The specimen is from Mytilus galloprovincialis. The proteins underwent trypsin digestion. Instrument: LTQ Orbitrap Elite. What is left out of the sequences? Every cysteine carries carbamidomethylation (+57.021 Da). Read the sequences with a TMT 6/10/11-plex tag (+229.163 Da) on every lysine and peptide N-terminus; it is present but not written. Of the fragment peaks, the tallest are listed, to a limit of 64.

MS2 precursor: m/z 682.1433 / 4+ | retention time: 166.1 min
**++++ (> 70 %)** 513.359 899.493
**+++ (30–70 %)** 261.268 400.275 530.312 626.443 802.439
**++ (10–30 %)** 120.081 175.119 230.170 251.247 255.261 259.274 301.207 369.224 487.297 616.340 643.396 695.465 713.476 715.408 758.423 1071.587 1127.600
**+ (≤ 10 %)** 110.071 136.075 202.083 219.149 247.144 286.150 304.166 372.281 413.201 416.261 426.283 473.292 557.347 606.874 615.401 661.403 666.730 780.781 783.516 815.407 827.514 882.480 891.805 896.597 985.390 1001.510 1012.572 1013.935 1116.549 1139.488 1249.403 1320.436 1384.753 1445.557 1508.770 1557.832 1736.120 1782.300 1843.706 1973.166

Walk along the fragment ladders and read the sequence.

Precursor at m/z 682.1433 and 4+, hence neutral mass 2724.544 Da.

y series read C-terminus first; origin at water plus a proton (19.018):
y1 175.119: +156.101 = R
y3 416.261: +241.142 = tentatively L/I + Q, order unknown
y4 487.297: +71.036 = A
y5 616.340: +129.043 = E
y6 715.408: +99.068 = V
y7 802.439: +87.031 = S
y8 899.493: +97.054 = P
y9 1012.572: +113.079 = L/I
y10 1127.600: +115.028 = D
Intact peptide (MH+) less the final y ion: 1597.95 = a gap, not read here

The b series goes from the N-terminus, and its starting value is a proton (1.007):
b1 301.207: +300.200 = A with the terminal +229.16
b2 400.275: +99.068 = V
b3 513.359: +113.084 = L/I
b4 626.443: +113.084 = L/I
b5 713.476: +87.033 = S
b6 827.514: +114.038 = N
b8 1071.587: +244.073 = tentatively D + E, or M(+15.99) + P, order unknown

Across the two ladders, b 1071.587 to the complement of y 1127.600: 527.37 = a gap, not read here

Result: AVLLSN[gap 244.073][gap 527.37]DLPSVEA[gap 241.142]R, incomplete where a mass is shown. Any L could be I.

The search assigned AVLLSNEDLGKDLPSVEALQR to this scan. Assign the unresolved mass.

The gap of 244.073 is ED, calculated 244.070.
The gap of 527.37 is LGK[TMT6plex], calculated 527.363.
The gap of 241.142 is LQ, calculated 241.143.
The peptide's calculated mass is 2724.543 Da.

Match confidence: 0.99
Marked peaks:
y8: 899.49
b3: 513.36
b4: 626.44
internal GKD: 530.31
y7: 802.44
b2: 400.28
intact tag: 230.17
internal DLGK: 643.40
b5: 713.48
y4: 487.30
y6: 715.41
b1: 301.21
b8: 1071.59
y5: 616.34
b5-H2O: 695.47
y1: 175.12
y10: 1127.60
y9: 1012.57
internal KD: 473.29
b6: 827.51
a2: 372.28
y2-NH3: 286.15
y3: 416.26
internal SN: 202.08
internal DLPS: 413.20